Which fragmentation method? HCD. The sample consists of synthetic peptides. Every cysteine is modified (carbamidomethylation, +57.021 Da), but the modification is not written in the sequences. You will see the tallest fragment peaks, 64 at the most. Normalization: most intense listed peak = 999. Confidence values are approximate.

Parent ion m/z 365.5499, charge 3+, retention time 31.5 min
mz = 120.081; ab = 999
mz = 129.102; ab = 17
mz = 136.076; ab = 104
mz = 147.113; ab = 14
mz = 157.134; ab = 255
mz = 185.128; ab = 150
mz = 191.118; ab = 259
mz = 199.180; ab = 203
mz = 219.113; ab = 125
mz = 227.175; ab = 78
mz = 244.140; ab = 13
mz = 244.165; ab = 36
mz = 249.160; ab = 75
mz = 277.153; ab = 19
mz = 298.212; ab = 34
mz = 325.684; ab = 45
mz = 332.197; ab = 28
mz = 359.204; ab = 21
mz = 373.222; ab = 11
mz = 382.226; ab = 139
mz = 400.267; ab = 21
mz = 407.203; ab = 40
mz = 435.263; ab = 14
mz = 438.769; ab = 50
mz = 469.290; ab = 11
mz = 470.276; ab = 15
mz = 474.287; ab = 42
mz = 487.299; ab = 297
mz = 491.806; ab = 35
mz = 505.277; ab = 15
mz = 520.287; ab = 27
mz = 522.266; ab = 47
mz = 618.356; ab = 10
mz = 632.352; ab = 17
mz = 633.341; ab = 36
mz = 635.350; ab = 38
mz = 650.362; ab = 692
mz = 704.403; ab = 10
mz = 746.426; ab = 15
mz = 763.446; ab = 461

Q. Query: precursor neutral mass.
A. Evaluating 3 × (m/z − 1.00728) gives 1093.628 Da.

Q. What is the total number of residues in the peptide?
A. The peptide has 9 residues.

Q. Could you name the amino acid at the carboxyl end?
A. Lysine, K.

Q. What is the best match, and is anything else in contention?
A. FAILYSRPK
Est. probability: 0.99

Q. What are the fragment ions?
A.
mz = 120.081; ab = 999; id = imm. F
mz = 129.102; ab = 17; id = y1-H2O
mz = 136.076; ab = 104; id = imm. Y
mz = 147.113; ab = 14; id = y1
mz = 157.134; ab = 255; id = int(AI-CO)
mz = 185.128; ab = 150; id = int(AI)
mz = 191.118; ab = 259; id = a2
mz = 199.180; ab = 203; id = int(IL-CO)
mz = 219.113; ab = 125; id = b2
mz = 227.175; ab = 78; id = int(IL)
mz = 244.140; ab = 13; id = int(SR)
mz = 244.165; ab = 36; id = y2
mz = 249.160; ab = 75; id = int(LY-CO)
mz = 277.153; ab = 19; id = int(LY)
mz = 298.212; ab = 34; id = int(AIL)
mz = 325.684; ab = 45; id = y5(2+)
mz = 332.197; ab = 28; id = b3
mz = 359.204; ab = 21; id = ?
mz = 373.222; ab = 11; id = y6-H2O(2+)
mz = 382.226; ab = 139; id = y6(2+)
mz = 400.267; ab = 21; id = y3
mz = 407.203; ab = 40; id = int(YSR)
mz = 435.263; ab = 14; id = ?
mz = 438.769; ab = 50; id = y7(2+)
mz = 469.290; ab = 11; id = y4-H2O
mz = 470.276; ab = 15; id = y4-NH3
mz = 474.287; ab = 42; id = y8(2+)
mz = 487.299; ab = 297; id = y4
mz = 491.806; ab = 35; id = ?
mz = 505.277; ab = 15; id = ?
mz = 520.287; ab = 27; id = int(LYSR)
mz = 522.266; ab = 47; id = ?
mz = 618.356; ab = 10; id = ?
mz = 632.352; ab = 17; id = y5-H2O
mz = 633.341; ab = 36; id = y5-NH3
mz = 635.350; ab = 38; id = ?
mz = 650.362; ab = 692; id = y5
mz = 704.403; ab = 10; id = ?
mz = 746.426; ab = 15; id = y6-NH3
mz = 763.446; ab = 461; id = y6

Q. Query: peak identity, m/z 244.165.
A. The annotation at m/z 244.165 is y2, which stands for the last 2 residues (PK), charge 1+.

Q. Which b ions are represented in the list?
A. b2 and b3.

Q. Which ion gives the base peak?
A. mz=120.081; ion=imm. F; description=the immonium ion of phenylalanine